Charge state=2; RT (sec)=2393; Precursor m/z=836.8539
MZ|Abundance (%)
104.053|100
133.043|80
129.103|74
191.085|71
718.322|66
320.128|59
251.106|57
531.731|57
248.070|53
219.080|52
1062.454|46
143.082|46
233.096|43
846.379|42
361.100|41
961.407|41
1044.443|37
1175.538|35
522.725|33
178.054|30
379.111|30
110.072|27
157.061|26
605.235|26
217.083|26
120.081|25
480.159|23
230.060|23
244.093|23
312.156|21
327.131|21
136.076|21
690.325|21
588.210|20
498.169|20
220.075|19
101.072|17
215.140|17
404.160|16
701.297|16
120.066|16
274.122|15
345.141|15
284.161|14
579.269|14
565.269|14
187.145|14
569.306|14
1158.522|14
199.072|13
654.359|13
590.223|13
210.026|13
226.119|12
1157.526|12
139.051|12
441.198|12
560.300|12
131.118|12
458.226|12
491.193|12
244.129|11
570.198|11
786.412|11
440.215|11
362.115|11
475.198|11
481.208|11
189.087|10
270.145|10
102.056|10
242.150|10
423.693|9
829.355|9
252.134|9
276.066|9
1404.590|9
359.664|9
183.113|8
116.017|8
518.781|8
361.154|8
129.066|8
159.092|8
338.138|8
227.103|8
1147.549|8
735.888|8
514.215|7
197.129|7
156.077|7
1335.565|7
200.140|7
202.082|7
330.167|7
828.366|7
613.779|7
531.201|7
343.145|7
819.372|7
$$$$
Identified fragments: y1 at 120.066; y2 at 251.106; y3 at 338.138; y4 at 498.169; b2 at 244.129; b3 at 404.160; b4 at 491.193; b5 at 605.235; b6 at 718.322; b7 at 846.379; b7++ at 423.693; b8 at 961.407; b8++ at 481.208; b9 at 1062.454; b9++ at 531.731; b10 at 1175.538; b11 at 1335.565; y1-H2O at 102.056; y2-H2O at 233.096; y3-H2O at 320.128; y4-H2O at 480.159; b2-H2O at 226.119; b2-NH3 at 227.103; b5-NH3 at 588.210; b6-NH3 at 701.297; b7-H2O at 828.366; b7-NH3 at 829.355; b9-H2O at 1044.443; b9-H2O++ at 522.725; b10-H2O at 1157.526; b10-H2O++ at 579.269; b12-H2O at 1404.590; a6 at 690.325; a10 at 1147.549; TL-CO internal at 187.145; DT-CO internal at 189.087; SM-CO internal at 191.085; TL-H2O internal at 197.129; DT-H2O internal at 199.072; SN internal at 202.082; TL internal at 215.140; DT internal at 217.083; SM internal at 219.080; C[Carbamidomethyl]S-CO internal at 220.075; C[Carbamidomethyl]S-H2O internal at 230.060; IQ internal at 242.150; QD internal at 244.093; C[Carbamidomethyl]S internal at 248.070; LC[Carbamidomethyl] internal at 274.122; DC[Carbamidomethyl] internal at 276.066; DTL-H2O internal at 312.156; QDT-H2O internal at 327.131; DTL internal at 330.167; LC[Carbamidomethyl]S-H2O internal at 343.145; QDT internal at 345.141; C[Carbamidomethyl]SM-H2O internal at 361.100; LC[Carbamidomethyl]S internal at 361.154; C[Carbamidomethyl]SN internal at 362.115; C[Carbamidomethyl]SM internal at 379.111; IQDT internal at 458.226; C[Carbamidomethyl]SNI internal at 475.198; Q immonium at 101.072; M immonium at 104.053; C(cam) immonium at 133.043; b10-H2O M+1 at 1158.522
Candidates, best first:
1. KDC[Carbamidomethyl]SNIQDTLC[Carbamidomethyl]SMT (99%)
Modified residues: carbamidomethylation on C3 and carbamidomethylation on C11
Mass error: +1.8 ppm
Backbone bonds with an ion: 12 of 13

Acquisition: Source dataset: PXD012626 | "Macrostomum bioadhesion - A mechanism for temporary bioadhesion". The material is from Macrostomum lignano. The peptides result from digestion with Lys-N. For these measurements the instrument was Q Exactive and fragmentation was done by HCD.